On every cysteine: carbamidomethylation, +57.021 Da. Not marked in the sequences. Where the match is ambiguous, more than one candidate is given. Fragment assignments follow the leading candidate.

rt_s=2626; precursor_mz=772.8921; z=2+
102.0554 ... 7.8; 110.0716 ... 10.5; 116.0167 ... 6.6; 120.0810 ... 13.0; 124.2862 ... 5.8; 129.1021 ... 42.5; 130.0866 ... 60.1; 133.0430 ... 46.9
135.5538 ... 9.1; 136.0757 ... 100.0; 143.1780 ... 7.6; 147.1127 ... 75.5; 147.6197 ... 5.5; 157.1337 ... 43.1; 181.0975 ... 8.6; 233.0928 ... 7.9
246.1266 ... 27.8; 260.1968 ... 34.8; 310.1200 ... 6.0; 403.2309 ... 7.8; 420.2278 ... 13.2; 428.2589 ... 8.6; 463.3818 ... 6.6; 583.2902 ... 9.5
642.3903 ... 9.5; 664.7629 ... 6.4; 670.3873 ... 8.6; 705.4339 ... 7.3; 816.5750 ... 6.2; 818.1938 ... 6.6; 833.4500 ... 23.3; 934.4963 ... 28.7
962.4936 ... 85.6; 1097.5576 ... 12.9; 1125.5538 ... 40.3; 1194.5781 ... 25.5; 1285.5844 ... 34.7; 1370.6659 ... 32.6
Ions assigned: 147.1127: y1 +K, 260.1968: y2 +I, 420.2278: y3 +C, 583.2902: y4 +Y, 428.2589: b4, 670.3873: b6 +EL, 833.4500: b7 +Y, 962.4936: b8 +E, 1125.5538: b9 +Y, 1285.5844: b10 +C, 129.1021: y1-18, 130.0866: y1-17, 157.1337: a2, 642.3903: a6, 934.4963: a8, 1097.5576: a9, 102.0554: Imm-E, 133.0430: Imm-C(cam), 136.0757: Imm-Y
Peptide candidates:
* AISRELYEYCIK - 99%
PTMs: only the fixed ones
Elemental formula: C69H109N17O21S
Protein match: Protein BUD31 homolog (Bud31, Q6PGH1)
Protein positions: 69-80
Observed mass: 1543.770 Da

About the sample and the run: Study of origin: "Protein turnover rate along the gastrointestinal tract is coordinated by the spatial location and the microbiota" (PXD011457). The sample was sourced from Mus musculus. Experimental condition: fraction: SAX fraction pH 3. Proteins were digested with trypsin. Which fragmentation method? HCD.